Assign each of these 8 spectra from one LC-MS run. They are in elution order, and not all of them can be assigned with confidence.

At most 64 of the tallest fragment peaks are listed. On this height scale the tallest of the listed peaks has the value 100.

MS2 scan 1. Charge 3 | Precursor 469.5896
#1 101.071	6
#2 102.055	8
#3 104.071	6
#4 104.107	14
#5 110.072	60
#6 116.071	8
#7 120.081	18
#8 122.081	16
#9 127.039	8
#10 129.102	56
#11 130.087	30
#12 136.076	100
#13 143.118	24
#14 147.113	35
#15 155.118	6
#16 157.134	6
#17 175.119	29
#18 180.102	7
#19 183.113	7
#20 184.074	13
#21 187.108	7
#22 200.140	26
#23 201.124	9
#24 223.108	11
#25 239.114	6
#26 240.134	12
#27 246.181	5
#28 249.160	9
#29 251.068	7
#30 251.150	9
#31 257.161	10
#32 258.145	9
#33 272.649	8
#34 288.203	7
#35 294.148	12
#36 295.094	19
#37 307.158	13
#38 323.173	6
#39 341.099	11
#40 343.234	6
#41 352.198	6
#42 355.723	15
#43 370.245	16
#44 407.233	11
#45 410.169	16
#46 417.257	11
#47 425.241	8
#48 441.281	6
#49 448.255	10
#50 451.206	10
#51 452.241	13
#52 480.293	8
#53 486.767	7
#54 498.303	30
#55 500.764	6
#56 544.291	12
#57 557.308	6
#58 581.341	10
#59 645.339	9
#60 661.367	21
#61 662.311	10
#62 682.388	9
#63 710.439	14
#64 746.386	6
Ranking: {"NK[+14.0157]IAGYTTHLM[+15.9949]K": 0.85}
Error: +5.8 ppm
Fragment annotation:
#1 101.071	6 ?
#2 102.055	8 ?
#3 104.071	6 ?
#4 104.107	14 ?
#5 110.072	60 imm H
#6 116.071	8 ?
#7 120.081	18 b2-H2O 2+
#8 122.081	16 ?
#9 127.039	8 ?
#10 129.102	56 y1-H2O
#11 130.087	30 y1-NH3
#12 136.076	100 imm Y
#13 143.118	24 ?
#14 147.113	35 y1
#15 155.118	6 ?
#16 157.134	6 ?
#17 175.119	29 ?
#18 180.102	7 ?
#19 183.113	7 ?
#20 184.074	13 ?
#21 187.108	7 ?
#22 200.140	26 ?
#23 201.124	9 ?
#24 223.108	11 ?
#25 239.114	6 int(TH)
#26 240.134	12 b2-NH3
#27 246.181	5 ?
#28 249.160	9 ?
#29 251.068	7 ?
#30 251.150	9 int(HL)
#31 257.161	10 b2
#32 258.145	9 ?
#33 272.649	8 y4 2+
#34 288.203	7 ?
#35 294.148	12 y2
#36 295.094	19 ?
#37 307.158	13 ?
#38 323.173	6 y5 2+
#39 341.099	11 ?
#40 343.234	6 y3-CH4SO
#41 352.198	6 int(THL)
#42 355.723	15 ?
#43 370.245	16 b3
#44 407.233	11 y3
#45 410.169	16 ?
#46 417.257	11 ?
#47 425.241	8 ?
#48 441.281	6 b4
#49 448.255	10 precursor-CH4SO 3+
#50 451.206	10 ?
#51 452.241	13 ?
#52 480.293	8 b5-H2O
#53 486.767	7 ?
#54 498.303	30 b5
#55 500.764	6 b9 2+
#56 544.291	12 y4
#57 557.308	6 b10 2+
#58 581.341	10 y5-CH4SO
#59 645.339	9 y5
#60 661.367	21 b6
#61 662.311	10 ?
#62 682.388	9 y6-CH4SO
#63 710.439	14 ?
#64 746.386	6 y6

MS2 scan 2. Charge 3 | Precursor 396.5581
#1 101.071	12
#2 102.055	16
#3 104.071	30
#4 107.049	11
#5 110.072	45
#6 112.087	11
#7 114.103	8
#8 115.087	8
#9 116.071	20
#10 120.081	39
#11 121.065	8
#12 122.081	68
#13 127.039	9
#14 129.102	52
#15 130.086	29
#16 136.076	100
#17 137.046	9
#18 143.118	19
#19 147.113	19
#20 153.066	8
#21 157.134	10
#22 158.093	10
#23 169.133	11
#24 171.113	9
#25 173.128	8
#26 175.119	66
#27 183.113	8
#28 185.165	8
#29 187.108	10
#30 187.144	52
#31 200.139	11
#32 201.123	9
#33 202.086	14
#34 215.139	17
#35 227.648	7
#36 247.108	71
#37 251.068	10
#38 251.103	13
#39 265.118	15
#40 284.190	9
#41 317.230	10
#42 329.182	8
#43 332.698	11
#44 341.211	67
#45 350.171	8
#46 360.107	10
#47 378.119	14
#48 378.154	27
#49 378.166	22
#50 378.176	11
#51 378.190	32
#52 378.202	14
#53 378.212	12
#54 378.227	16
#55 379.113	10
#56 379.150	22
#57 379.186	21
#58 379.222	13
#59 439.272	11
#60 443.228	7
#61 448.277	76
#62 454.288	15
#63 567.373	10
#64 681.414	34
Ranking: {"EYTINIHK[+14.0157]R": 0.45, "EYTINLHK[+14.0157]R": 0.45}
Fragment annotation, assuming the first:
#1 101.071	12 ?
#2 102.055	16 a1
#3 104.071	30 ?
#4 107.049	11 ?
#5 110.072	45 imm H
#6 112.087	11 imm R-NH3
#7 114.103	8 ?
#8 115.087	8 ?
#9 116.071	20 ?
#10 120.081	39 ?
#11 121.065	8 ?
#12 122.081	68 ?
#13 127.039	9 ?
#14 129.102	52 ?
#15 130.086	29 ?
#16 136.076	100 imm Y
#17 137.046	9 ?
#18 143.118	19 ?
#19 147.113	19 ?
#20 153.066	8 ?
#21 157.134	10 ?
#22 158.093	10 y1-NH3
#23 169.133	11 ?
#24 171.113	9 ?
#25 173.128	8 ?
#26 175.119	66 y1
#27 183.113	8 ?
#28 185.165	8 ?
#29 187.108	10 ?
#30 187.144	52 ?
#31 200.139	11 ?
#32 201.123	9 ?
#33 202.086	14 ?
#34 215.139	17 ?
#35 227.648	7 y3 2+
#36 247.108	71 ?
#37 251.068	10 ?
#38 251.103	13 ?
#39 265.118	15 a2
#40 284.190	9 y4 2+
#41 317.230	10 y2
#42 329.182	8 int(TIN)
#43 332.698	11 y5-NH3 2+
#44 341.211	67 y5 2+
#45 350.171	8 ?
#46 360.107	10 ?
#47 378.119	14 ?
#48 378.154	27 ?
#49 378.166	22 ?
#50 378.176	11 ?
#51 378.190	32 ?
#52 378.202	14 int(YTI)
#53 378.212	12 ?
#54 378.227	16 ?
#55 379.113	10 ?
#56 379.150	22 ?
#57 379.186	21 ?
#58 379.222	13 ?
#59 439.272	11 y7-H2O 2+
#60 443.228	7 ?
#61 448.277	76 y7 2+
#62 454.288	15 y3
#63 567.373	10 y4
#64 681.414	34 y5

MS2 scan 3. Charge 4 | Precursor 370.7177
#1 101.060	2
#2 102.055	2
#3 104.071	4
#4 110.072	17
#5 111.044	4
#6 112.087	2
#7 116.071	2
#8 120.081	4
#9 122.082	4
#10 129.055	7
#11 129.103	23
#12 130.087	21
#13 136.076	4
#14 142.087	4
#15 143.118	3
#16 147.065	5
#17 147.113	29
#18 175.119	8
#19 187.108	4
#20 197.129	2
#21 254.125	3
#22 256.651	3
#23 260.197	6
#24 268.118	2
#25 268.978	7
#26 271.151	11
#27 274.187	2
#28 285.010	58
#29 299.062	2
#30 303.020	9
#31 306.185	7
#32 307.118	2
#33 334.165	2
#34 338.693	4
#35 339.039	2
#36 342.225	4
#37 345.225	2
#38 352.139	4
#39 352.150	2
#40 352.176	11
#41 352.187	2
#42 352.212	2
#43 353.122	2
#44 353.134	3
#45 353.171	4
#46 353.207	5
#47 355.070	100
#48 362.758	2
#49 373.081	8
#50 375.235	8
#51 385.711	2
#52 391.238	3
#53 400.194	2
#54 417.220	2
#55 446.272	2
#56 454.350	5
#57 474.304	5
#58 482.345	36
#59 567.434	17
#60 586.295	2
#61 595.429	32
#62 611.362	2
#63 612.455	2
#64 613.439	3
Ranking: {"RNEK[+58.0055]IAVHVTVR": 0.40}
Fragment annotation:
#1 101.060	2 ?
#2 102.055	2 imm E
#3 104.071	4 ?
#4 110.072	17 imm H
#5 111.044	4 ?
#6 112.087	2 imm R-NH3
#7 116.071	2 ?
#8 120.081	4 ?
#9 122.082	4 ?
#10 129.055	7 ?
#11 129.103	23 ?
#12 130.087	21 ?
#13 136.076	4 ?
#14 142.087	4 ?
#15 143.118	3 ?
#16 147.065	5 ?
#17 147.113	29 ?
#18 175.119	8 y1
#19 187.108	4 ?
#20 197.129	2 ?
#21 254.125	3 b2-NH3
#22 256.651	3 ?
#23 260.197	6 ?
#24 268.118	2 ?
#25 268.978	7 ?
#26 271.151	11 b2
#27 274.187	2 y2
#28 285.010	58 ?
#29 299.062	2 ?
#30 303.020	9 ?
#31 306.185	7 y5 2+
#32 307.118	2 ?
#33 334.165	2 ?
#34 338.693	4 ?
#35 339.039	2 ?
#36 342.225	4 ?
#37 345.225	2 ?
#38 352.139	4 ?
#39 352.150	2 ?
#40 352.176	11 ?
#41 352.187	2 ?
#42 352.212	2 ?
#43 353.122	2 ?
#44 353.134	3 ?
#45 353.171	4 ?
#46 353.207	5 ?
#47 355.070	100 ?
#48 362.758	2 ?
#49 373.081	8 ?
#50 375.235	8 y3
#51 385.711	2 b6 2+
#52 391.238	3 y7 2+
#53 400.194	2 b3
#54 417.220	2 ?
#55 446.272	2 ?
#56 454.350	5 ?
#57 474.304	5 y4
#58 482.345	36 ?
#59 567.434	17 ?
#60 586.295	2 b4
#61 595.429	32 ?
#62 611.362	2 y5
#63 612.455	2 ?
#64 613.439	3 ?

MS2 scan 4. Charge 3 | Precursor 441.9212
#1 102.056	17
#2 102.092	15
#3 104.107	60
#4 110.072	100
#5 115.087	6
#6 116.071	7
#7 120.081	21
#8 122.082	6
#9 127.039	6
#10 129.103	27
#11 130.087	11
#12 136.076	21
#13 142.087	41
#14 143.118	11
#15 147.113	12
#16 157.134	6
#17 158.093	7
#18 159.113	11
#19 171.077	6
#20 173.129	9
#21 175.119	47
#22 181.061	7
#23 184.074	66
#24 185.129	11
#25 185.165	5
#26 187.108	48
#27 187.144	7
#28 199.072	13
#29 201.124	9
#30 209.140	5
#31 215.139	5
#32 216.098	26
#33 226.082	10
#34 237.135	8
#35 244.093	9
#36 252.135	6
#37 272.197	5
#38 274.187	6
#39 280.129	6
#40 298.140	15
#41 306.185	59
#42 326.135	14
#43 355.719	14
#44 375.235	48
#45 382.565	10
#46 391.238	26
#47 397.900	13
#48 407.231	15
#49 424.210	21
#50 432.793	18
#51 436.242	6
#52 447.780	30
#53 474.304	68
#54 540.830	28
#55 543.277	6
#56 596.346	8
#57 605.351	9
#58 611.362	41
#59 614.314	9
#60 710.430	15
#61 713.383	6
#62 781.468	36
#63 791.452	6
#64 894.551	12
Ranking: {"NEK[+58.0055]IAVHVTVR": 0.75}
Fragment annotation:
#1 102.056	17 imm E
#2 102.092	15 ?
#3 104.107	60 ?
#4 110.072	100 imm H
#5 115.087	6 ?
#6 116.071	7 ?
#7 120.081	21 ?
#8 122.082	6 ?
#9 127.039	6 ?
#10 129.103	27 ?
#11 130.087	11 ?
#12 136.076	21 ?
#13 142.087	41 ?
#14 143.118	11 ?
#15 147.113	12 ?
#16 157.134	6 int(IA-CO)
#17 158.093	7 y1-NH3
#18 159.113	11 ?
#19 171.077	6 ?
#20 173.129	9 int(VT-CO)
#21 175.119	47 y1
#22 181.061	7 ?
#23 184.074	66 ?
#24 185.129	11 int(IA)
#25 185.165	5 ?
#26 187.108	48 ?
#27 187.144	7 ?
#28 199.072	13 ?
#29 201.124	9 int(VT)
#30 209.140	5 int(VH-CO)
#31 215.139	5 ?
#32 216.098	26 a2
#33 226.082	10 b2-H2O
#34 237.135	8 int(VH)
#35 244.093	9 b2
#36 252.135	6 ?
#37 272.197	5 ?
#38 274.187	6 y2
#39 280.129	6 ?
#40 298.140	15 ?
#41 306.185	59 y5 2+
#42 326.135	14 ?
#43 355.719	14 y6 2+
#44 375.235	48 y3
#45 382.565	10 ?
#46 391.238	26 y7 2+
#47 397.900	13 ?
#48 407.231	15 ?
#49 424.210	21 ?
#50 432.793	18 ?
#51 436.242	6 precursor-NH3 3+
#52 447.780	30 y8 2+
#53 474.304	68 y4
#54 540.830	28 y9 2+
#55 543.277	6 b4
#56 596.346	8 y10-H2O 2+
#57 605.351	9 y10 2+
#58 611.362	41 y5
#59 614.314	9 b5
#60 710.430	15 y6
#61 713.383	6 b6
#62 781.468	36 y7
#63 791.452	6 ?
#64 894.551	12 y8

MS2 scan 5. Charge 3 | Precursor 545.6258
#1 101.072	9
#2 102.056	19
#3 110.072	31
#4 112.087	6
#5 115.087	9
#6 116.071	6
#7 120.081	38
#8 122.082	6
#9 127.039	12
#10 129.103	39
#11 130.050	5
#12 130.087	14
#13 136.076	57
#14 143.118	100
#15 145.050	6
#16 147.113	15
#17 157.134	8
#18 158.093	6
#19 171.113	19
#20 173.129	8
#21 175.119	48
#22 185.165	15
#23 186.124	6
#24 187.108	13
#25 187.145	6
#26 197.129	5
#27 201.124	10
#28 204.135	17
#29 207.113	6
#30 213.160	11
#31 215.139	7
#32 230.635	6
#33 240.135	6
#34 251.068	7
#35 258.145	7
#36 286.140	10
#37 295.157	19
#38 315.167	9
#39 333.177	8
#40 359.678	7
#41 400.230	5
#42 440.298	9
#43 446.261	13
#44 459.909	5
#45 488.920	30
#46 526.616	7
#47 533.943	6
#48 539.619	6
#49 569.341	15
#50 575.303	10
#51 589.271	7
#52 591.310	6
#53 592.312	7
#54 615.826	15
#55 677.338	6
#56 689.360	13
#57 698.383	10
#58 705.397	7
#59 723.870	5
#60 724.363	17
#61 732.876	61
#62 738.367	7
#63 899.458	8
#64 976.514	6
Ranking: {"GISFK[+14.0157]LQEEERER": 0.75, "GISFKLQE[+14.0157]EERER": 0.10}
Fragment annotation, assuming the first:
#1 101.072	9 imm Q
#2 102.056	19 imm E
#3 110.072	31 ?
#4 112.087	6 imm R-NH3
#5 115.087	9 ?
#6 116.071	6 ?
#7 120.081	38 imm F
#8 122.082	6 ?
#9 127.039	12 ?
#10 129.103	39 ?
#11 130.050	5 ?
#12 130.087	14 ?
#13 136.076	57 ?
#14 143.118	100 a2
#15 145.050	6 ?
#16 147.113	15 ?
#17 157.134	8 ?
#18 158.093	6 y1-NH3
#19 171.113	19 b2
#20 173.129	8 int(IS-CO)
#21 175.119	48 y1
#22 185.165	15 ?
#23 186.124	6 ?
#24 187.108	13 ?
#25 187.145	6 ?
#26 197.129	5 ?
#27 201.124	10 int(IS)
#28 204.135	17 ?
#29 207.113	6 ?
#30 213.160	11 ?
#31 215.139	7 ?
#32 230.635	6 y3 2+
#33 240.135	6 b3-H2O
#34 251.068	7 ?
#35 258.145	7 b3
#36 286.140	10 ?
#37 295.157	19 y4 2+
#38 315.167	9 ?
#39 333.177	8 ?
#40 359.678	7 y5 2+
#41 400.230	5 ?
#42 440.298	9 ?
#43 446.261	13 ?
#44 459.909	5 y10 3+
#45 488.920	30 y11 3+
#46 526.616	7 y12 3+
#47 533.943	6 ?
#48 539.619	6 precursor-H2O 3+
#49 569.341	15 ?
#50 575.303	10 ?
#51 589.271	7 ?
#52 591.310	6 ?
#53 592.312	7 ?
#54 615.826	15 y9 2+
#55 677.338	6 ?
#56 689.360	13 y10 2+
#57 698.383	10 ?
#58 705.397	7 ?
#59 723.870	5 y11-H2O 2+
#60 724.363	17 y11-NH3 2+
#61 732.876	61 y11 2+
#62 738.367	7 ?
#63 899.458	8 ?
#64 976.514	6 ?

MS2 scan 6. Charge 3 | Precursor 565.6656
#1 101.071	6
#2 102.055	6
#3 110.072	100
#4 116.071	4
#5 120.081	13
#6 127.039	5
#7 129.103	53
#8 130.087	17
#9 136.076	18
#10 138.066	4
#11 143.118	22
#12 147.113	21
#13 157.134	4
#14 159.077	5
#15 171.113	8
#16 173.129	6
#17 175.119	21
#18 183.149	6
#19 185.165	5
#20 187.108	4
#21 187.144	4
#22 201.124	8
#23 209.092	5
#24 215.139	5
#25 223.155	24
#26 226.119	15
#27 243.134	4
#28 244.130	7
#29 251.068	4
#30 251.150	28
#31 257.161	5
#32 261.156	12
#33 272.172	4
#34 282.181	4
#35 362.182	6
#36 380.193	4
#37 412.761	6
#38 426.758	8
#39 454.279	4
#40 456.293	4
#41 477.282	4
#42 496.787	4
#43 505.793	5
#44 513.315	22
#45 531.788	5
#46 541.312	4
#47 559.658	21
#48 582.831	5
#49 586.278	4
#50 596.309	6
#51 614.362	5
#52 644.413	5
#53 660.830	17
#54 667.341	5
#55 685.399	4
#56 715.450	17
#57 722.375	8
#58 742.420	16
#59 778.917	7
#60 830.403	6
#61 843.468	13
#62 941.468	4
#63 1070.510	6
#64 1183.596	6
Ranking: {"AVLK[+14.0157]FAAHTGATPIAGR": 0.85}
Error: +7.2 ppm
Fragment annotation:
#1 101.071	6 ?
#2 102.055	6 ?
#3 110.072	100 imm H
#4 116.071	4 ?
#5 120.081	13 imm F
#6 127.039	5 ?
#7 129.103	53 ?
#8 130.087	17 ?
#9 136.076	18 ?
#10 138.066	4 ?
#11 143.118	22 a2
#12 147.113	21 ?
#13 157.134	4 ?
#14 159.077	5 int(TG)
#15 171.113	8 b2
#16 173.129	6 ?
#17 175.119	21 y1
#18 183.149	6 ?
#19 185.165	5 ?
#20 187.108	4 ?
#21 187.144	4 ?
#22 201.124	8 ?
#23 209.092	5 ?
#24 215.139	5 ?
#25 223.155	24 ?
#26 226.119	15 ?
#27 243.134	4 ?
#28 244.130	7 ?
#29 251.068	4 ?
#30 251.150	28 ?
#31 257.161	5 y5 2+
#32 261.156	12 ?
#33 272.172	4 ?
#34 282.181	4 int(PIA)
#35 362.182	6 ?
#36 380.193	4 ?
#37 412.761	6 ?
#38 426.758	8 b8 2+
#39 454.279	4 ?
#40 456.293	4 ?
#41 477.282	4 b9 2+
#42 496.787	4 b10-H2O 2+
#43 505.793	5 b10 2+
#44 513.315	22 y5
#45 531.788	5 ?
#46 541.312	4 b11 2+
#47 559.658	21 precursor-H2O 3+
#48 582.831	5 b12-H2O 2+
#49 586.278	4 ?
#50 596.309	6 ?
#51 614.362	5 y6
#52 644.413	5 b6
#53 660.830	17 ?
#54 667.341	5 ?
#55 685.399	4 y7
#56 715.450	17 b7
#57 722.375	8 ?
#58 742.420	16 y8
#59 778.917	7 ?
#60 830.403	6 ?
#61 843.468	13 y9
#62 941.468	4 ?
#63 1070.510	6 ?
#64 1183.596	6 ?

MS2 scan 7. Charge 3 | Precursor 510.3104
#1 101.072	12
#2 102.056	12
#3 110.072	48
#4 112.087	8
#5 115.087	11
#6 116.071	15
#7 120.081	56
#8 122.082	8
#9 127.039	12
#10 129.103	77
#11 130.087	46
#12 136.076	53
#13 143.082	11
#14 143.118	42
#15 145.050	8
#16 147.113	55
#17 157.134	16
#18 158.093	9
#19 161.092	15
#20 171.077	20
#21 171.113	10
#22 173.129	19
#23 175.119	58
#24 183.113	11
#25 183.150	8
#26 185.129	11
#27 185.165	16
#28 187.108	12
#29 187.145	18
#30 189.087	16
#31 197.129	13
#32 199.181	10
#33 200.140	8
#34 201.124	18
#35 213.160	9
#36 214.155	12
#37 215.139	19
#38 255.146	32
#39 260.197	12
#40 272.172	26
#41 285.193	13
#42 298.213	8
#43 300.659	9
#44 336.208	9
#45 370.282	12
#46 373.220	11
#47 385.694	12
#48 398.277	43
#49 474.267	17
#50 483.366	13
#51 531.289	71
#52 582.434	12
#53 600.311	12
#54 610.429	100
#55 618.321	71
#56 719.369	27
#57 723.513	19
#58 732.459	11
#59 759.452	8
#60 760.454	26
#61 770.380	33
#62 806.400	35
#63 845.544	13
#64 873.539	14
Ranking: {"AK[+14.0157]AIIVLSTSGTTPR": 0.85}
Error: +7.1 ppm
Fragment annotation:
#1 101.072	12 ?
#2 102.056	12 ?
#3 110.072	48 ?
#4 112.087	8 imm R-NH3
#5 115.087	11 ?
#6 116.071	15 ?
#7 120.081	56 ?
#8 122.082	8 ?
#9 127.039	12 ?
#10 129.103	77 ?
#11 130.087	46 ?
#12 136.076	53 ?
#13 143.082	11 ?
#14 143.118	42 ?
#15 145.050	8 ?
#16 147.113	55 ?
#17 157.134	16 ?
#18 158.093	9 y1-NH3
#19 161.092	15 ?
#20 171.077	20 ?
#21 171.113	10 ?
#22 173.129	19 ?
#23 175.119	58 y1
#24 183.113	11 ?
#25 183.150	8 ?
#26 185.129	11 ?
#27 185.165	16 ?
#28 187.108	12 ?
#29 187.145	18 ?
#30 189.087	16 ?
#31 197.129	13 b2-NH3
#32 199.181	10 ?
#33 200.140	8 ?
#34 201.124	18 ?
#35 213.160	9 ?
#36 214.155	12 b2
#37 215.139	19 ?
#38 255.146	32 y2-NH3
#39 260.197	12 ?
#40 272.172	26 y2
#41 285.193	13 b3
#42 298.213	8 int(AII)
#43 300.659	9 y6-H2O 2+
#44 336.208	9 ?
#45 370.282	12 a4
#46 373.220	11 y3
#47 385.694	12 ?
#48 398.277	43 b4
#49 474.267	17 y4
#50 483.366	13 ?
#51 531.289	71 y5
#52 582.434	12 a6
#53 600.311	12 y6-H2O
#54 610.429	100 b6
#55 618.321	71 y6
#56 719.369	27 y7
#57 723.513	19 b7
#58 732.459	11 ?
#59 759.452	8 ?
#60 760.454	26 ?
#61 770.380	33 ?
#62 806.400	35 y8
#63 845.544	13 ?
#64 873.539	14 ?

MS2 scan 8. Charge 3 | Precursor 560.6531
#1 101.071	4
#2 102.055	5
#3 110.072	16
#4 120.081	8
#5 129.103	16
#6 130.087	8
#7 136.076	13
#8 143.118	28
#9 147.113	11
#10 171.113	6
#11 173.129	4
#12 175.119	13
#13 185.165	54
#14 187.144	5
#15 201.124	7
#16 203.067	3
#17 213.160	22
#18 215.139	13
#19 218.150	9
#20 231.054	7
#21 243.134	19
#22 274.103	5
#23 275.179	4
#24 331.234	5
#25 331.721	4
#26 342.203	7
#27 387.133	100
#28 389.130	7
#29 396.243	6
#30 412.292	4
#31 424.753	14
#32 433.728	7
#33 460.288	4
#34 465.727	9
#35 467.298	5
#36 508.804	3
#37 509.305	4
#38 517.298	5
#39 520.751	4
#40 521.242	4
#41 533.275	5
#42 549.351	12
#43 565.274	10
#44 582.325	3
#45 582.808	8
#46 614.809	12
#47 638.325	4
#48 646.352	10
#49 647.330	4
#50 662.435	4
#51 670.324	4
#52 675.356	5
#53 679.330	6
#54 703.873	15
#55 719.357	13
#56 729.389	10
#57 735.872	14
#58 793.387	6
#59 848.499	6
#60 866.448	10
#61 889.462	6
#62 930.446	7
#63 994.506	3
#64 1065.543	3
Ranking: {"GLVK[+14.0157]HLEGISDADIAK": 0.85}
Error: +7.2 ppm
Fragment annotation:
#1 101.071	4 ?
#2 102.055	5 imm E
#3 110.072	16 imm H
#4 120.081	8 ?
#5 129.103	16 y1-H2O
#6 130.087	8 y1-NH3
#7 136.076	13 ?
#8 143.118	28 a2
#9 147.113	11 y1
#10 171.113	6 b2
#11 173.129	4 ?
#12 175.119	13 ?
#13 185.165	54 ?
#14 187.144	5 ?
#15 201.124	7 y2-NH3
#16 203.067	3 ?
#17 213.160	22 ?
#18 215.139	13 ?
#19 218.150	9 y2
#20 231.054	7 ?
#21 243.134	19 ?
#22 274.103	5 int(SDA)
#23 275.179	4 b5 2+
#24 331.234	5 y3
#25 331.721	4 b6 2+
#26 342.203	7 ?
#27 387.133	100 ?
#28 389.130	7 int(SDAD)
#29 396.243	6 b7 2+
#30 412.292	4 b4
#31 424.753	14 b8 2+
#32 433.728	7 ?
#33 460.288	4 ?
#34 465.727	9 ?
#35 467.298	5 ?
#36 508.804	3 ?
#37 509.305	4 ?
#38 517.298	5 y5
#39 520.751	4 ?
#40 521.242	4 ?
#41 533.275	5 ?
#42 549.351	12 b5
#43 565.274	10 ?
#44 582.325	3 b11 2+
#45 582.808	8 ?
#46 614.809	12 ?
#47 638.325	4 ?
#48 646.352	10 ?
#49 647.330	4 ?
#50 662.435	4 b6
#51 670.324	4 ?
#52 675.356	5 b13 2+
#53 679.330	6 ?
#54 703.873	15 ?
#55 719.357	13 y7
#56 729.389	10 ?
#57 735.872	14 ?
#58 793.387	6 ?
#59 848.499	6 b8
#60 866.448	10 ?
#61 889.462	6 y9
#62 930.446	7 ?
#63 994.506	3 ?
#64 1065.543	3 ?

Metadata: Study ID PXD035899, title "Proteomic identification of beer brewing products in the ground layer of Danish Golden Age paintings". Sample conditions: material: painting ground layer (canvas). Peptides were generated by digestion with trypsin. Spectra were acquired by HCD fragmentation; the instrument was Q Exactive HF.